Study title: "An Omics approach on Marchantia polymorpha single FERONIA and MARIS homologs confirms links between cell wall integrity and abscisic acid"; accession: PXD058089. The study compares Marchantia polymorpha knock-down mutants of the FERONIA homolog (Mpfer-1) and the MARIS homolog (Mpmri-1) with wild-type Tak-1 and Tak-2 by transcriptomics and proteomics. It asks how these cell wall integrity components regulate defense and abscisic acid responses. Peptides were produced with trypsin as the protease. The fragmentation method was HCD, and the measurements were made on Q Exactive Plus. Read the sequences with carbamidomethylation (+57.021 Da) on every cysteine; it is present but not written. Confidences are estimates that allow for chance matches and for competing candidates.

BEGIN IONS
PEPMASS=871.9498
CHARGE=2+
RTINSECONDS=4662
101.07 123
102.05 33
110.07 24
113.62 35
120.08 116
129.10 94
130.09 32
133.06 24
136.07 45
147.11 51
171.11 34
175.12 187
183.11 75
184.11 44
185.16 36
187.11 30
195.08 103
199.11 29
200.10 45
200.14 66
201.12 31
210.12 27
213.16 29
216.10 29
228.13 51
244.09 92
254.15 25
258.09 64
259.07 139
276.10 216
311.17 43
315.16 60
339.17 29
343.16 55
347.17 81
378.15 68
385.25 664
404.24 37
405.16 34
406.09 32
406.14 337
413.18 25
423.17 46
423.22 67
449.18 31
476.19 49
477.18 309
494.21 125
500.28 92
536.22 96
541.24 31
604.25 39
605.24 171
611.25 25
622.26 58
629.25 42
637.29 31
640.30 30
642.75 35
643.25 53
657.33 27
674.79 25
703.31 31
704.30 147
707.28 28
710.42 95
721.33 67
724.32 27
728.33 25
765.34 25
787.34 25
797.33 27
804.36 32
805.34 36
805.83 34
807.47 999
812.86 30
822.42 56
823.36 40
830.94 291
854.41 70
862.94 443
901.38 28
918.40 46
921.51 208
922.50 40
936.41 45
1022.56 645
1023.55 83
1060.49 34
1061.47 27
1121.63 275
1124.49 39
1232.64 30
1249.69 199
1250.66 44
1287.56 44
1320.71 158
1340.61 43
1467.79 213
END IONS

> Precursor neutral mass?
The value is 1741.885 Da, the product of (m/z − 1.00728) and 2.

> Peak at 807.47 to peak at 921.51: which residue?
The spacing comes out at 114.04. That corresponds to asparagine (N), residue mass 114.04.

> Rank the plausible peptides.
{"QM[Oxidation]FAQVTNPPIDPIR": "99%"}

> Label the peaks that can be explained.
101.07  a(1)
120.08  immonium F
175.12  y(1)
183.11  int(VT-18)
200.10  int(AQ)
200.14  int(QV-28)
201.12  int(VT)
216.10  int(TN)
228.13  int(QV)
258.09  b(2)-18
259.07  b(2)-17
276.10  b(2)
315.16  int(VTN)
347.17  int(FAQ)
385.25  y(3)
404.24  y(7)^2
405.16  b(3)-18
406.14  b(3)-17
423.17  b(3)
423.22  int(PPID)
476.19  b(4)-18
477.18  b(4)-17
494.21  b(4)
500.28  y(4)
604.25  b(5)-18
605.24  b(5)-17
622.26  b(5)
657.33  b(6)-64
703.31  b(6)-18
704.30  b(6)-17
710.42  y(6)
721.33  b(6)
804.36  b(7)-18
805.34  b(7)-17
807.47  y(7)
862.94  precursor-18^2
918.40  b(8)-18
921.51  y(8)
936.41  b(8)
1022.56  y(9)
1121.63  y(10)
1249.69  y(11)
1320.71  y(12)
1340.61  b(12)-18
1467.79  y(13)

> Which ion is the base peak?
The peak at m/z 807.47 belongs to y(7), i.e. the last 7 residues (PPIDPIR), charge 1+.